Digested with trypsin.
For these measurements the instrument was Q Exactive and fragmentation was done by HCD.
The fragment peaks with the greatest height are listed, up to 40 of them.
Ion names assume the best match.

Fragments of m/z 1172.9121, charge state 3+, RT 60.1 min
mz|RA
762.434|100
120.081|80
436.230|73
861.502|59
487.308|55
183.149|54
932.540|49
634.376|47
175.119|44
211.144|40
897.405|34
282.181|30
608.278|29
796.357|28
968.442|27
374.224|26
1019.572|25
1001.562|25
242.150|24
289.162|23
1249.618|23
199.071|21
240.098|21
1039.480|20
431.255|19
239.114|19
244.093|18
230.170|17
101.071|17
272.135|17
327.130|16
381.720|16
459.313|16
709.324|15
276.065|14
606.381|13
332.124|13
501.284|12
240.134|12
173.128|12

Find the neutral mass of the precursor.
(m/z − 1.00728) × 3 = 3515.714 Da.

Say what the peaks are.
175.119 → y(1)
289.162 → y(2)
436.230 → y(3)
608.278 → y(5)
709.324 → y(6)
796.357 → y(7)
897.405 → y(8)
968.442 → y(9)
1039.480 → y(10)
1249.618 → y(12)
374.224 → b(2)
487.308 → b(3)
634.376 → b(4)
762.434 → b(5)
861.502 → b(6)
932.540 → b(7)
1019.572 → b(8)
272.135 → y(2)-NH3
1001.562 → b(8)-H2O
459.313 → a(3)
606.381 → a(4)
183.149 → internal PL-CO
211.144 → internal PL
242.150 → internal LQ
244.093 → internal QD
276.065 → internal DC(cam)
282.181 → internal PLA
101.071 → imm. Q
120.081 → imm. F
230.170 → tag ion

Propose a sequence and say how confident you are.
{"(tmt)-GSLFQVASLQDC(cam)FLQQSEPLAATSTGDFNR": "99%"}

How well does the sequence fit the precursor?
Taking 1172.9137 as the calculated m/z, the error equals -1.4 ppm.

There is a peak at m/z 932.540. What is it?
Identity of m/z 932.540: b(7) - the first 7 residues (GSLFQVA), charge 1+.